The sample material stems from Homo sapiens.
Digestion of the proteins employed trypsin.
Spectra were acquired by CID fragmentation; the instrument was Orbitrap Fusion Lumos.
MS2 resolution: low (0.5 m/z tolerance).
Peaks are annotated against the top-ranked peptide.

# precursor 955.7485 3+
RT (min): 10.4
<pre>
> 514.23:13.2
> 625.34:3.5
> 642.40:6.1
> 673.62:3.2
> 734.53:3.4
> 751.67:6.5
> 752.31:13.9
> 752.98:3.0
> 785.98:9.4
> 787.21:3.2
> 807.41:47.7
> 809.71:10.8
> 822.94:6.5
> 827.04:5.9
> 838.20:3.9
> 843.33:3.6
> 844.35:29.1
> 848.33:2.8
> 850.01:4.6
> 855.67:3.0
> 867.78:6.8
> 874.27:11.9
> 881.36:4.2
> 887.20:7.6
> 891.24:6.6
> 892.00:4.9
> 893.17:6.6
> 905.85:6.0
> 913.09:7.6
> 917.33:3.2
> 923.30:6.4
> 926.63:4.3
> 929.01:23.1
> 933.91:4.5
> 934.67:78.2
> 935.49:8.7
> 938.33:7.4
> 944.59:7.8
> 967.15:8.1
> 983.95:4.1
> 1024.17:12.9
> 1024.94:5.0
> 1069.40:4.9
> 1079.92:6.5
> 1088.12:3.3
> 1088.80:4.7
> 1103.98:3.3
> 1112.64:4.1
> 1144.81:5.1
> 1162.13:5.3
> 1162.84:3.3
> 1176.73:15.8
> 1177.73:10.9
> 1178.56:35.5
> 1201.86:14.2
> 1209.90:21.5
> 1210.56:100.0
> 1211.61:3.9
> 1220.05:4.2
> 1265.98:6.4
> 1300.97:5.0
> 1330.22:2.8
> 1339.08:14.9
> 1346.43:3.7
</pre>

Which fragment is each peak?
y5 514.23; y6 +Q 642.40; y15^2+ 752.31; y16^2+ +D 809.71; y17^2+ +E 874.27; y19^2+ +GE 967.15; y20^2+ +N 1024.17; y21^2+ +Q 1088.12; y23^2+ +PM(ox) 1209.90; y23^3+ 807.41; y25^2+ +EQ 1339.08; b20^2+ 1112.64; b21^2+ +Q 1176.73

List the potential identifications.
(ac)-M(ox)EQPM(ox)QNGEEDRPLGGGEGHQPAGNR
Assignment confidence: very high, 99%

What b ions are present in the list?
b20 and b21.

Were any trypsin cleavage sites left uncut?
None were missed.

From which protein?
Protein BEX3 (BEX3, Q00994), residues 11 to 36.

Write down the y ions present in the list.
y5, y6, y15, y16, y17, y19, y20, y21, y23 and y25.